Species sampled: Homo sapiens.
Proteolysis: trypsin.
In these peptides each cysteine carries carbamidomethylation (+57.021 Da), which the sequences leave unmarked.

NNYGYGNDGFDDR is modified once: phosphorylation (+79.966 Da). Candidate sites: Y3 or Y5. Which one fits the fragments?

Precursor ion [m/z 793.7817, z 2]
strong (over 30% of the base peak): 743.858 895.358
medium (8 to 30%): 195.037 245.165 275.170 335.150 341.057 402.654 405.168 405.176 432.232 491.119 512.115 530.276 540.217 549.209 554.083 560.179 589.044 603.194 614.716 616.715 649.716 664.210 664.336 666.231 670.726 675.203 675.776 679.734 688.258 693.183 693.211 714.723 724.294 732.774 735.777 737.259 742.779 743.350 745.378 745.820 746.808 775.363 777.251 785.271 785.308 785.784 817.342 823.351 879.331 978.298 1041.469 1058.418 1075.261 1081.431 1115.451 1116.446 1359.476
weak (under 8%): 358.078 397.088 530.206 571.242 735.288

It sits on Y3: NNY(ph)GYGNDGFDDR. A modification at Y3 accounts for y9 at 1058.418 and y10 at 1115.451, whereas one at Y5 does not.

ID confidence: 0.99
Interpreted peaks:
405.176  y3
512.115  b4-NH3
549.209  y10-H2O++
670.726  y11-H2O++
679.734  y11++
724.294  y6
785.271  p-NH3++
895.358  y8
978.298  b8
1058.418  y9
1115.451  y10